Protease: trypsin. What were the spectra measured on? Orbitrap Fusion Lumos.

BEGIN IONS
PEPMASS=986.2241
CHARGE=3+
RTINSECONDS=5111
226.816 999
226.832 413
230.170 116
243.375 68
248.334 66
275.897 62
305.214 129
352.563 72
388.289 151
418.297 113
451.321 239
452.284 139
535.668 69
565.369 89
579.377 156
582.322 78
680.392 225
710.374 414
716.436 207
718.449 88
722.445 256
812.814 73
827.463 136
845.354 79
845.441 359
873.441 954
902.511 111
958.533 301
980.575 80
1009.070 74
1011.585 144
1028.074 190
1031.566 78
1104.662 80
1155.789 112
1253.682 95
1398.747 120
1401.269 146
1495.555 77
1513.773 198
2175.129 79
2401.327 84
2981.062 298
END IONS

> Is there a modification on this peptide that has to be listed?
Yes. What should be reported: a TMTpro tag on the N-terminus, a TMTpro tag on K7 and a TMTpro tag on K17.

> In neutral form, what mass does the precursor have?
Result 2955.650 Da; calc: (m/z − 1.00728) × 3.

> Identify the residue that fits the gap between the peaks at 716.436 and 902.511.
Peak-to-peak difference 186.075; matches tryptophan (W), residue mass 186.079.

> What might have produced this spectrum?
[TMTpro]-FLDFLAK[TMTpro]PENAAEWHQK[TMTpro]
Confidence: firm, 99%

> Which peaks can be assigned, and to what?
| m/z | ion |
|---|---|
| 451.321 | y(1) |
| 579.377 | y(2) |
| 716.436 | y(3) |
| 902.511 | y(4) |
| 1031.566 | y(5) |
| 1513.773 | y(10) |
| 1009.070 | y(12)++ |
| 452.284 | b(1) |
| 565.369 | b(2) |
| 680.392 | b(3) |
| 827.463 | b(4) |
| 1011.585 | b(6) |
| 722.445 | b(7)++ |
| 1028.074 | b(13)++ |
| 1253.682 | b(16)++ |
| 305.214 | intact tag |

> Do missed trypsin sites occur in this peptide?
None present.

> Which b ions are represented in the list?
b1, b2, b3, b4, b6, b7, b13 and b16.